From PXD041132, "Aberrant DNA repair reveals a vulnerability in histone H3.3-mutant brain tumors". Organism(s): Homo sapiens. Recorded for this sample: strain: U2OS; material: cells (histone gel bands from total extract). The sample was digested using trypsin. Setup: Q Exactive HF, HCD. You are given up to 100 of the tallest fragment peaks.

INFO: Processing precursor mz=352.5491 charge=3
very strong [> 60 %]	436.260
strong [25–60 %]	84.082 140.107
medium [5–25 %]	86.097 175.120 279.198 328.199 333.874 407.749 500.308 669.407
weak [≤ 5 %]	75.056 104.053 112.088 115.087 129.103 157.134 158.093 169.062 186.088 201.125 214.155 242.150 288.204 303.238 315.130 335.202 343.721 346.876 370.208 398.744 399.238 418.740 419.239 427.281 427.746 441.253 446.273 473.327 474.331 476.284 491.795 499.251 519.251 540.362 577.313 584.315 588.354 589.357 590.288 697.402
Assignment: K(+56.03)GQELRLR
Assignment confidence: highly likely
Next best: (+56.03)-KGQELRLR [less likely]
PTMs: propionylation on K1; Molecular formula: C45H82N16O13; Calculated monoisotopic mass: 1054.6247 Da; Matched intensity: 54%; Bond coverage: 6 of 7; Taxon: Homo sapiens; Neutral mass: 1054.625 Da
Ion assignments (best match):
436.26,y7^2
279.20,y4^2
86.10,imm. L/I
407.75,y6^2
175.12,y1
669.41,y5-NH3
427.75,y7-NH3^2
399.24,y6-NH3^2
186.09,internal GQ
157.13,a1
288.20,y2
427.28,y3-NH3
343.72,y5^2
540.36,y4-NH3
370.21,b3
398.74,y6-H2O^2
214.16,a2
242.15,b2
346.88,p-NH3^3
112.09,imm. R-NH3
499.25,b4
315.13,internal GQE
158.09,y1-NH3